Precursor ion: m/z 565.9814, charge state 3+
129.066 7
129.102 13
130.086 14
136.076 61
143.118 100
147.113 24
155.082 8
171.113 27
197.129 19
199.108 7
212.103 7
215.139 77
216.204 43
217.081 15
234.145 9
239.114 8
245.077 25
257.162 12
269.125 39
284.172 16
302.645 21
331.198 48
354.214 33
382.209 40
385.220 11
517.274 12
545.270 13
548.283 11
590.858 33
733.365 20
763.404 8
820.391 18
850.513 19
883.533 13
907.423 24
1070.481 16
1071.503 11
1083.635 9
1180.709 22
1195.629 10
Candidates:
#1 AVDETPTVSRPVLPSK (0.90)
Mods: none | Elemental formula: C74H126N20O25 | Error: +1.2 ppm | Intensity explained: 34% | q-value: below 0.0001 | From protein: Stomatin protein 2 (EmuJ_000951400, A0A068YHZ2) | Organism: Echinococcus multilocularis
Peak identities: 143.118 a2, 331.198 y3, 590.858 y11++, 171.113 b2, 147.113 y1, 1180.709 y11, 130.086 y1-NH3, 883.533 y8, 129.102 y1-H2O, 234.145 y2, 763.404 y14++
Probably mixed in: ELPGGGIYSSGQYTHK (3+), giving 284.172 y2, 385.220 y3, 548.283 y4, 733.365 y6, 820.391 y7, 907.423 y8

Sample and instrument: Sample species: Echinococcus multilocularis. The sample: material: metacestode vesicle tissue; method: nanoLC C18, Q Exactive, data-dependent label-free. Digestion protease: trypsin. Fragmentation was carried out by HCD.